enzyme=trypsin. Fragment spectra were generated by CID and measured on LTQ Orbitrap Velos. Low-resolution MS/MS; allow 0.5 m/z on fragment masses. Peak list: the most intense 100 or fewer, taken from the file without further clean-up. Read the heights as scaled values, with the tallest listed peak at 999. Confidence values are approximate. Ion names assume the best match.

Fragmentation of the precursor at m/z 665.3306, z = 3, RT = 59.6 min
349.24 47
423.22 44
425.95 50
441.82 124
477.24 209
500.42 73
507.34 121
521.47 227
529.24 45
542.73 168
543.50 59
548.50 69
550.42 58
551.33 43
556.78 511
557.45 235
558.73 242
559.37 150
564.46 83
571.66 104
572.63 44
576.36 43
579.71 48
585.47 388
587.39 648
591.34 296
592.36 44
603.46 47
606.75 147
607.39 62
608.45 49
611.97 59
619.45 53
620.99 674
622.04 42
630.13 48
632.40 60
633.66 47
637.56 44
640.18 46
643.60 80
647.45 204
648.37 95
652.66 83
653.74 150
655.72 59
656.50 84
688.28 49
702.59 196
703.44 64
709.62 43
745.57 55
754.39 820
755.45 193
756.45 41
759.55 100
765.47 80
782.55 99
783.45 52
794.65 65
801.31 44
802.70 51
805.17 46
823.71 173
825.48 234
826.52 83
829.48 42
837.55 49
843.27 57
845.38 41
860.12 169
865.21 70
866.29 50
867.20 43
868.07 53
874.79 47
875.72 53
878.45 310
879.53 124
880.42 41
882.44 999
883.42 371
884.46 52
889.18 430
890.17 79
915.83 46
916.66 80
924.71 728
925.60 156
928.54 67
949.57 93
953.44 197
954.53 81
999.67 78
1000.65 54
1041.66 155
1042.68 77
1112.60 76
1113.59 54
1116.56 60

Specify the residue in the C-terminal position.
Lysine, symbol K.

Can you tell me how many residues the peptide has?
It contains 17 residues.

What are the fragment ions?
[(349.24, "y3+ +MAK"), (477.24, "y4+ +Q"), (591.34, "y5+ +N"), (754.39, "y6+ +Y"), (825.48, "y7+ +A"), (882.44, "y8+ +G"), (441.82, "y8++"), (953.44, "y9+ +A"), (1116.56, "y10+ +Y"), (558.73, "y10++"), (860.12, "y15++"), (423.22, "b3+ +FQF"), (765.47, "b6+ +KDV"), (878.45, "b7+ +I"), (1041.66, "b8+ +Y"), (521.47, "b8++"), (1112.60, "b9+ +A"), (556.78, "b9++"), (585.47, "b10++ +G"), (620.99, "b11++ +A"), (702.59, "b12++ +Y"), (759.55, "b13++ +N"), (823.71, "b14++ +Q"), (889.18, "b15++ +M"), (924.71, "b16++ +A"), (592.36, "y5+ iso1"), (755.45, "y6+ iso1"), (826.52, "y7+ iso1"), (879.53, "b7+ iso1"), (883.42, "y8+ iso1"), (954.53, "y9+ iso1"), (1042.68, "b8+ iso1"), (1113.59, "b9+ iso1")]

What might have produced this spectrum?
- FQFKDVIYAGAYNQMAK (99%)

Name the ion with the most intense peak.
That peak, m/z 882.44, is y8+: the last 8 residues (GAYNQMAK), charge 1+.

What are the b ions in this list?
b3, b6, b7, b8, b9, b10, b11, b12, b13, b14, b15 and b16.

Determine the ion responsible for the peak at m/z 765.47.
That's b6+ at m/z 765.47, in other words the first 6 residues (FQFKDV), charge 1+.